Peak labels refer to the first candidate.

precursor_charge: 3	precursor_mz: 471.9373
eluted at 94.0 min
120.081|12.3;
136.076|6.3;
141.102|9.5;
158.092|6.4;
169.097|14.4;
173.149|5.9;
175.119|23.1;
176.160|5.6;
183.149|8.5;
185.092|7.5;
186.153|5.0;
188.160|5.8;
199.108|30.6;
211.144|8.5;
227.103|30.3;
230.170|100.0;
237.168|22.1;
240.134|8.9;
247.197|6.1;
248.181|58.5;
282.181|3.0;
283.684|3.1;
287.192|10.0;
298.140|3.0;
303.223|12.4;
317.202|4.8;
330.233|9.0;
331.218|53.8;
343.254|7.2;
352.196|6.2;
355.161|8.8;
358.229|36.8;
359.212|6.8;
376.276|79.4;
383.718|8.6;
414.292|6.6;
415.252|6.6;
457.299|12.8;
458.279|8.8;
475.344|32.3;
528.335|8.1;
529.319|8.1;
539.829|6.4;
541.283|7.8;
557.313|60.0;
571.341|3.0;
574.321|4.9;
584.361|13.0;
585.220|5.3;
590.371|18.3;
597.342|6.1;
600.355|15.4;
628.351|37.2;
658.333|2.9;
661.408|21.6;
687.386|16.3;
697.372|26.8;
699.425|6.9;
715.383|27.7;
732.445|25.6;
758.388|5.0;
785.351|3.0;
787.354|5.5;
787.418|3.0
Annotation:
m/z 376.276: y1 +K(tmt)
m/z 237.168: y2++ +P
m/z 699.425: y4 +PE
m/z 331.218: b1 +(tmt)-T
m/z 557.313: b3 +PE
m/z 628.351: b4 +A
m/z 715.383: b5 +S
m/z 584.361: y3-H2O
m/z 697.372: b5-H2O
m/z 303.223: a1
m/z 529.319: a3
m/z 600.355: a4
m/z 687.386: a5
m/z 298.140: internal PEA
m/z 230.170: tag ion
Best match: (tmt)-TPEASPEPK(tmt)
Certainty: near certain, 99%
Modified residues: a TMT 6/10/11-plex tag on the N-terminus and a TMT 6/10/11-plex tag on K9
Elemental formula: C57[13C]8H106N12[15N]2O20
Monoisotopic mass: 1412.7917 Da
Share of listed intensity explained: 47%
Cleavages seen: 6 of 8
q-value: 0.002
Protein: 26S proteasome non-ATPase regulatory subunit 1 (PSMD1, Q99460)
Observed mass: 1412.790 Da

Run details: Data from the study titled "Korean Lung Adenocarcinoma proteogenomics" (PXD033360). The sample analysed here came from Homo sapiens. Sample conditions: material: lung tissue; clinical group: never-smoker lung adenocarcinoma without EGFR or ALK alteration; extract: tryptic peptides, high-pH reversed-phase fraction, global proteome; fraction: 24. Enzymatic digestion was performed using trypsin. Precursors were fragmented using HCD; instrument: Q Exactive.